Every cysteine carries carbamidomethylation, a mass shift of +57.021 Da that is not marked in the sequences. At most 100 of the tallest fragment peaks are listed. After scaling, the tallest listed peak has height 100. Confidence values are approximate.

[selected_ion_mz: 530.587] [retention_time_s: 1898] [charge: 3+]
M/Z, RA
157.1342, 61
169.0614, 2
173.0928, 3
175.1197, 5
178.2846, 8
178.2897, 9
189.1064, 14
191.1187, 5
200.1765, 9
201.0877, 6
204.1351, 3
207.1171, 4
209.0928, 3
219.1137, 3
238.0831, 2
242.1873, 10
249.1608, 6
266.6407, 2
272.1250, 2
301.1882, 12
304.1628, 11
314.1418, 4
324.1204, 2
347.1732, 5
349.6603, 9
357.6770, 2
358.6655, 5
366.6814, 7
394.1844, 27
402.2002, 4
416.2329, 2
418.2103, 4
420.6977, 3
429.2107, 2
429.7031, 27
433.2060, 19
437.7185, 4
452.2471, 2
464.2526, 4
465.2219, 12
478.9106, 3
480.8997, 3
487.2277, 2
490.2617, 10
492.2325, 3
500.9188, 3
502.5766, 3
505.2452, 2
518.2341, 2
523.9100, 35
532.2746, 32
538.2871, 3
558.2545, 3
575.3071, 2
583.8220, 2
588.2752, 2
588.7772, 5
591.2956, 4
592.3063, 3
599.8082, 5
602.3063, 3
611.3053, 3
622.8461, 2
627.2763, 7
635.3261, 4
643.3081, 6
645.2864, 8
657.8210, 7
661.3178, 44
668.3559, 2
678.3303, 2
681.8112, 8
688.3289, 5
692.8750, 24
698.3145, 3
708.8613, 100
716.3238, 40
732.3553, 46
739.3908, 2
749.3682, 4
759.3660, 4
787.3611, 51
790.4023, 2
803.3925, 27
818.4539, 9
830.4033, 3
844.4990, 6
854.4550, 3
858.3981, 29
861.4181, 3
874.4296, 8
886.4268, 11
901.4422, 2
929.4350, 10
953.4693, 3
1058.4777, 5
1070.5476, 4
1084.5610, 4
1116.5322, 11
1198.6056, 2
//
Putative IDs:
* REE[+14.0157]ESAAAAEVEER (prob. 35%)
* RE[+14.0157]EESAAAAEVEER (prob. 35%)
* R[+14.0157]EEESAAAAEVEER (prob. 15%)
* other (prob. 15%)
Protein: DNA-binding protein H-NS (hns, P0ACG0)
Protein positions: 41-54
Neutral mass: 1588.739 Da
Assignments for the first candidate: {"b(7)": 787.3611, "y(6)": 732.3553, "y(5)": 661.3178, "b(6)": 716.3238, "y(4)": 532.2746, "b(8)": 858.3981, "b(8)^2+": 429.7031, "y(7)": 803.3925, "b(7)^2+": 394.1844, "y(3)": 433.2060, "b(9)^2+": 465.2219, "y(2)": 304.1628, "b(9)": 929.4350, "b(6)-H2O^2+": 349.6603, "y(8)": 874.4296, "b(5)": 645.2864, "y(6)^2+": 366.6814, "b(5)-H2O": 627.2763, "internal AE": 201.0877, "y(5)-H2O": 643.3081, "b(10)": 1058.4777, "y(1)": 175.1197, "a(6)": 688.3289, "b(6)^2+": 358.6655, "a(7)": 759.3660, "y(8)^2+": 437.7185, "b(5)-H2O^2+": 314.1418, "y(7)^2+": 402.2002, "internal AE-CO": 173.0928, "b(8)-H2O^2+": 420.6977, "b(4)": 558.2545, "a(8)": 830.4033, "b(6)-H2O": 698.3145, "b(3)": 429.2107, "a(9)": 901.4422, "y(4)^2+": 266.6407, "y(6)-H2O^2+": 357.6770, "internal AAE": 272.1250}

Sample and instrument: Sample source (organism): Escherichia coli. Sample details: fraction: peptide SEC fraction 11. Digest: trypsin. Spectra were recorded on Orbitrap Fusion Lumos using HCD fragmentation.